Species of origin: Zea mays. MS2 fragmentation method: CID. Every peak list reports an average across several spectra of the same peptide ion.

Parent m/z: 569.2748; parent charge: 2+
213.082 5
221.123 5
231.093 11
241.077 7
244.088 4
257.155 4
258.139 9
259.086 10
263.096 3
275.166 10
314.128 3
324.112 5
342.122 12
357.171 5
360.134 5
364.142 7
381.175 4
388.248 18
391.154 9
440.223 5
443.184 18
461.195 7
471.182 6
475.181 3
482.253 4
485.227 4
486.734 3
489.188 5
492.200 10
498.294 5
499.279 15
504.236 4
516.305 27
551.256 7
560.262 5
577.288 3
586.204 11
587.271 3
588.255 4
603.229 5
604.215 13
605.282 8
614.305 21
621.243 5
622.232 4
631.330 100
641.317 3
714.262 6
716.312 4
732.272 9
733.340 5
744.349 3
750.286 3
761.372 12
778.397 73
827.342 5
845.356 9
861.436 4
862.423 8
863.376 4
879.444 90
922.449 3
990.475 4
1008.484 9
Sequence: EETFDQLQK (99%)
Chemical formula: C49H76N12O19
Calculated monoisotopic mass: 1136.5350 Da
Order not fixed by the main ion series: Q8-K9
Peak annotations: 231.093 -> a2+, 241.077 -> b2-H2O+, 244.088 -> internal-DQ, 257.155 -> y2-H2O+, 258.139 -> y2-NH3+, 259.086 -> b2+, 263.096 -> internal-FD, 275.166 -> y2+, 342.122 -> b3-H2O+, 357.171 -> internal-DQL, 360.134 -> b3+, 364.142 -> internal-TFD, 388.248 -> y3+, 391.154 -> internal-FDQ, 440.223 -> y7++, 485.227 -> internal-DQLQ, 489.188 -> b4-H2O+, 492.200 -> internal-TFDQ, 498.294 -> y4-H2O+, 499.279 -> y4-NH3+, 504.236 -> internal-FDQL, 516.305 -> y4+, 560.262 -> p-H2O++, 604.215 -> b5-H2O+, 614.305 -> y5-NH3+, 622.232 -> b5+, 631.330 -> y5+, 732.272 -> b6-H2O+, 750.286 -> b6+, 761.372 -> y6-NH3+, 778.397 -> y6+, 845.356 -> b7-H2O+, 861.436 -> y7-H2O+, 862.423 -> y7-NH3+, 863.376 -> b7+, 879.444 -> y7+, 990.475 -> y8-H2O+, 1008.484 -> y8+